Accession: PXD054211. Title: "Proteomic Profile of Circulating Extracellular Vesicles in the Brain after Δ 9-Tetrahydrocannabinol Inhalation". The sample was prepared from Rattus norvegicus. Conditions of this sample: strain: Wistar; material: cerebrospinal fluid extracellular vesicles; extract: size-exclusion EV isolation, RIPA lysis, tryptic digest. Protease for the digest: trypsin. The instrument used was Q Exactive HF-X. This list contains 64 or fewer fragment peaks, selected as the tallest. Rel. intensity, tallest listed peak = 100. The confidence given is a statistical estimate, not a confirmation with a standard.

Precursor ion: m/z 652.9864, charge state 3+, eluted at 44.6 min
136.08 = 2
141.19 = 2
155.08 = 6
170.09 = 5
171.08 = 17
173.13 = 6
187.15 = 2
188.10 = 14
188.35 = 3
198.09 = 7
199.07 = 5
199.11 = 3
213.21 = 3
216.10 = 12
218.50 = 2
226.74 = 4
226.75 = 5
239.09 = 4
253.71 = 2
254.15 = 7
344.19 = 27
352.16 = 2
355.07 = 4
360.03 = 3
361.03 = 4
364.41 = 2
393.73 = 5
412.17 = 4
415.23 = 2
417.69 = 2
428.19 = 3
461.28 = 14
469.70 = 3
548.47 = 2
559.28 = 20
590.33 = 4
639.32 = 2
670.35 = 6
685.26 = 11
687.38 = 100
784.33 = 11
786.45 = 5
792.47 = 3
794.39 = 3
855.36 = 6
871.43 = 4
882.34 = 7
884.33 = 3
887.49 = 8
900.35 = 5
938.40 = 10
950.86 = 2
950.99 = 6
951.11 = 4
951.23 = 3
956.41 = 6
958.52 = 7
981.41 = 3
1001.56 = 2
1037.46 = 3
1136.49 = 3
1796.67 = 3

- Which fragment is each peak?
  * 461.28 = y4
* 590.33 = y5 +E
* 687.38 = y6 +P
* 344.19 = y6++
* 786.45 = y7 +V
* 393.73 = y7++
* 887.49 = y8 +T
* 958.52 = y9 +A
* 794.39 = y15++
* 871.43 = y17++ +PG
* 216.10 = b2 +QS
* 900.35 = b9
* 670.35 = y6-NH3
* 198.09 = b2-H2O
* 199.07 = b2-NH3
* 352.16 = b4-H2O
* 882.34 = b9-H2O
* 981.41 = b10-H2O
* 188.10 = a2
* 155.08 = internal-PG
* 412.17 = internal-PGPC[+57.0215]

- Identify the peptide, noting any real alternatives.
  QSPGPC[+57.0215]GSEVATVPETGRK (confident)